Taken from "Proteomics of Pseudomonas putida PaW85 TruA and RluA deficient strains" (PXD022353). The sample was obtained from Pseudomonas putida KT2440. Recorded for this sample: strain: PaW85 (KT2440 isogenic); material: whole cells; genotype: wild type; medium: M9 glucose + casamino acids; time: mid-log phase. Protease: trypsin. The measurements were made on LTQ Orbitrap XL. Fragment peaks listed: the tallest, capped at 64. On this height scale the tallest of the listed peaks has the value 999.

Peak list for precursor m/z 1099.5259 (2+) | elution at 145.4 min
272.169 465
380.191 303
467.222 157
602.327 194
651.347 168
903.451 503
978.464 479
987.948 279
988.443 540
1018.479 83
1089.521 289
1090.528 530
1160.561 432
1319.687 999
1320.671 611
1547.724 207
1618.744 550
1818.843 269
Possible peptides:
1. IEHSLANC[+57.0215]LAADGIEGEVSGR - 0.90
Elemental formula: C90H148N28O34S; Monoisotopic mass: 2197.0433 Da; Mass error: -2.8 ppm; Intensity explained: 56%; Cleavages seen: 9 of 20; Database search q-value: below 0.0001
Peak identities: 903.45 (y9) | 1018.48 (y10) | 1089.52 (y11) | 1160.56 (y12) | 1547.72 (y15) | 1618.74 (y16) | 1818.84 (y18) | 978.46 (y19^2+) | 380.19 (b3) | 467.22 (b4) | 651.35 (b6) | 1090.53 (prec-18^2+)